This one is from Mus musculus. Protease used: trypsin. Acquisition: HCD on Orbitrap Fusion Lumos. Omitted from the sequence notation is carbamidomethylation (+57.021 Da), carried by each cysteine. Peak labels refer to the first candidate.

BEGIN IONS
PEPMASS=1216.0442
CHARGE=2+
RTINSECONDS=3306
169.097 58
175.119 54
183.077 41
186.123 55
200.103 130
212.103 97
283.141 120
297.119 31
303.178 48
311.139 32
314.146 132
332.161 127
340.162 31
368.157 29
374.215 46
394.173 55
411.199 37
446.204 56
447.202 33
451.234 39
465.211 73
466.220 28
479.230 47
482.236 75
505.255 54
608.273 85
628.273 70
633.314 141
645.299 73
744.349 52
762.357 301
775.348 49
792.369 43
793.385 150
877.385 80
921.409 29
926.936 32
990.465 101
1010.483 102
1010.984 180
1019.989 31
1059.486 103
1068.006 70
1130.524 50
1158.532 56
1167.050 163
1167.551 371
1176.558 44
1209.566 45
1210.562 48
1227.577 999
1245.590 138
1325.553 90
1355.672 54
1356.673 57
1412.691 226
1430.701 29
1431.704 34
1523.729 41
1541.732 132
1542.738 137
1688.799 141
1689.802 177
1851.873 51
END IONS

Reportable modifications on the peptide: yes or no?
Yes, as follows: phosphorylation on S13.

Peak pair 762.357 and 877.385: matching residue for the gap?
The spacing of 115.028 matches aspartate (D), whose residue mass is 115.027.

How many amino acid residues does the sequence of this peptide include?
The peptide has 23 residues.

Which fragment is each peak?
{"y1 +R": 175.12, "y3 +GA": 303.18, "y4 +A": 374.22, "y5 +M": 505.26, "y7 +GA": 633.31, "y8 +E": 762.36, "y9 +D": 877.39, "y10 +L": 990.47, "y13 +PAS(ph)": 1325.55, "b2 +AQ": 200.10, "b3 +N": 314.15, "b4 +P": 411.20, "b5 +A": 482.24, "b6 +Y": 645.30, "b7 +F": 792.37, "b8 +E": 921.41, "y8-H2O": 744.35, "y12-H3PO4": 1130.52, "y13-H3PO4": 1227.58, "y14-H3PO4": 1355.67, "y15-H3PO4": 1412.69, "y16-H3PO4": 1541.73, "y17-H3PO4": 1688.80, "y18-H3PO4": 1851.87, "y20-H3PO4 2+": 1010.48, "b2-NH3": 183.08, "b3-NH3": 297.12, "b4-NH3": 394.17, "b5-NH3": 465.21, "b6-NH3": 628.27, "b7-NH3": 775.35, "p-H3PO4 2+": 1167.05, "internal PA": 169.10, "internal GK": 186.12, "internal NP": 212.10, "internal NPA": 283.14, "internal YF": 311.14, "internal PAY": 332.16, "internal QNP": 340.16, "internal NPAY": 446.20, "internal PAYF": 479.23, "internal PAYFE": 608.27, "y20-H3PO4 2+ M+1": 1010.98, "p-H3PO4 2+ M+1": 1167.55, "y14-H3PO4 M+1": 1356.67, "y16-H3PO4 M+1": 1542.74, "y17-H3PO4 M+1": 1689.80}

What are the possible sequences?
AQNPAYFEGKPAS(ph)LDEGAMAGAR
Conf.: 99%

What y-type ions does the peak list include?
y1, y3, y4, y5, y7, y8, y9, y10 and y13.

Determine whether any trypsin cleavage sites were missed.
There are none.